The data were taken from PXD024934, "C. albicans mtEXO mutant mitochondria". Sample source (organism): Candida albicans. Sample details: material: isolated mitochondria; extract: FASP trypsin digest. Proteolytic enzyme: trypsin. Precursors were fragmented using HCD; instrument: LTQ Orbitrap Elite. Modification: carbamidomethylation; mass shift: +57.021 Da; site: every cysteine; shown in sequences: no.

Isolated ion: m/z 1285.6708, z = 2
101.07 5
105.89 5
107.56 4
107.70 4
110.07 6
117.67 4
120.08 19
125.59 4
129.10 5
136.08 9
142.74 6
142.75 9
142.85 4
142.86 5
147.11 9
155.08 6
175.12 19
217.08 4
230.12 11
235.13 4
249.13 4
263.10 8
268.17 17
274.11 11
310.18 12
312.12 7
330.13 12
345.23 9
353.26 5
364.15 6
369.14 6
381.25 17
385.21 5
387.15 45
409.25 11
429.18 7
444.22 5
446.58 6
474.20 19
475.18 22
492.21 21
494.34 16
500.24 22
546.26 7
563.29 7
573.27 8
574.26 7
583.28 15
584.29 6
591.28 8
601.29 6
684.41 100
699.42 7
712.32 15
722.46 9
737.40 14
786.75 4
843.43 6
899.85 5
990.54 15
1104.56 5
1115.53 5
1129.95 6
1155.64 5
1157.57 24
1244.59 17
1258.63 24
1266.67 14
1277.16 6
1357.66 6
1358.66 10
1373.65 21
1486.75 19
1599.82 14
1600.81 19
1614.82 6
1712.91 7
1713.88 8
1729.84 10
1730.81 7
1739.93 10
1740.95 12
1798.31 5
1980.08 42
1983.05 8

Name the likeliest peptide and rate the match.
- QTFDVPGLLIIDTPGHESFTNLR (99%)

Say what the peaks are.
1980.08 y18+, 1157.57 y10+, 1258.63 y11+, 475.18 b4-NH3+, 1373.65 y12+, 492.21 b4+, 175.12 y1+, 120.08 immonium F, 474.20 b4-H2O+, 1486.75 y13+, 1600.81 y14+ 13C, 381.25 int(PGLL), 268.17 int(PGL), 494.34 int(PGLLI), 990.54 y18++, 1599.82 y14+, 737.40 y6+, 230.12 b2+, 573.27 b5-H2O+, 591.28 b5+, 1712.91 y15+, 574.26 b5-NH3+, 563.29 a5+, 1277.16 prec-NH3++, 364.15 int(TFD), 110.07 immonium H, 101.07 a1+

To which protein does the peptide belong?
Eukaryotic translation initiation factor 5B (FUN12, Q5A782), residues 480 to 502.

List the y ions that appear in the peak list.
y1, y6, y10, y11, y12, y13, y14, y15 and y18.